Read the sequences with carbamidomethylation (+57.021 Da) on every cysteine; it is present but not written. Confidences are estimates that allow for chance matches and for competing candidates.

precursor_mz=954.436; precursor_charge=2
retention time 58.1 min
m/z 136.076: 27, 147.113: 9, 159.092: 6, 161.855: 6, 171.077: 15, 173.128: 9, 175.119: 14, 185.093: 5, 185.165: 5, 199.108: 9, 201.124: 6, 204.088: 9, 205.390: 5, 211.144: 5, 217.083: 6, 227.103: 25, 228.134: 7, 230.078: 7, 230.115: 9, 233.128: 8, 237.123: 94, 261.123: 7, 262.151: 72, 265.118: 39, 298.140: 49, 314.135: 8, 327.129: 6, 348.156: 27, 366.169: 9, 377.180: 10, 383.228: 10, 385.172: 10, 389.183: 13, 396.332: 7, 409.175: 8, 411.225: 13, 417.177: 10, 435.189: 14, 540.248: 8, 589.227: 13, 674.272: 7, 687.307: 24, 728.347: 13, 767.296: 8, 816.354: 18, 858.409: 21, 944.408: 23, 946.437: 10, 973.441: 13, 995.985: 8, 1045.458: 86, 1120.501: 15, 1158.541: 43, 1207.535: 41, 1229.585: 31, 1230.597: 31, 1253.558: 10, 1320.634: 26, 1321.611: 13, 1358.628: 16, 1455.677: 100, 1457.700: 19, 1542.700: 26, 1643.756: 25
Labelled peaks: 175.12 y1 +R, 262.15 y2 +S, 377.18 y3 +D, 540.25 y4 +Y, 687.31 y5 +F, 816.35 y6 +E, 944.41 y7 +Q, 1045.46 y8 +T, 1158.54 y9 +I, 1229.59 y10 +A, 1358.63 y11 +E, 1455.68 y12 +P, 728.35 y12^2, 1542.70 y13 +S, 1643.76 y14 +T, 265.12 b2 +TY, 366.17 b3 +T, 348.16 b3-H2O, 435.19 b4-H2O, 946.44 b9-H2O, 237.12 a2, 185.09 int(SP), 199.11 int(PE-CO), 227.10 int(PE), 230.12 int(TQ), 298.14 int(PEA), 314.14 int(SPE), 385.17 int(SPEA), 411.23 int(PEAI), 136.08 imm. Y, 1230.60 y10 13C
Putative IDs: {"TYTSPEAITQEFYDSR": 0.99}
Mods: none
Formula: C84H122N20O31
Theoretical neutral mass: 1906.8585 Da
Bond coverage: 14 of 15
Observed mass: 1906.857 Da

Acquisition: Protein cleavage by trypsin. Acquired with HCD fragmentation.